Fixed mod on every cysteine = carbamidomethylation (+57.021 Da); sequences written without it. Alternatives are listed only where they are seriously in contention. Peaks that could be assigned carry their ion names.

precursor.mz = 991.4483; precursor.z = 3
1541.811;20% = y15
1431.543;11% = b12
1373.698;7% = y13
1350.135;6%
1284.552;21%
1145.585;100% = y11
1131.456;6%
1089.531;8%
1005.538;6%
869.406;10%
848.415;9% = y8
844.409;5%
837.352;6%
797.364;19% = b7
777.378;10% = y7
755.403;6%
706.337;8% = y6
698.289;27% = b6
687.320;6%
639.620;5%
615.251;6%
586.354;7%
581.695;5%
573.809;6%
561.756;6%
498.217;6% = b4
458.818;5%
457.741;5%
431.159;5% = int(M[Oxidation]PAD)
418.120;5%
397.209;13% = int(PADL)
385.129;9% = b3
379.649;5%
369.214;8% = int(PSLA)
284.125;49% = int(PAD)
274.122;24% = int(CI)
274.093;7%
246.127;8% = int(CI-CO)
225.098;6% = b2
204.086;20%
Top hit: SHCIAEVENDEM[Oxidation]PADLPSLAAD[Dehydrated]FVESK - 0.25 or SHCIAEVENDEM[Oxidation]PADLPSLAADFVE[Dehydrated]SK - 0.05 or SHCIAEVENDEM[Oxidation]PADLPSLAADFVES[Dehydrated]K - 0.05
Measured neutral mass: 2971.323 Da

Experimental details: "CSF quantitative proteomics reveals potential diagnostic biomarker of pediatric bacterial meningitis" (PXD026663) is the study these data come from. The sample analysed here came from Homo sapiens. The sample: material: cerebrospinal fluid. The proteins were cleaved with trypsin. The peptides were measured on Q Exactive. Note that fragments of known charge are reported as if singly charged.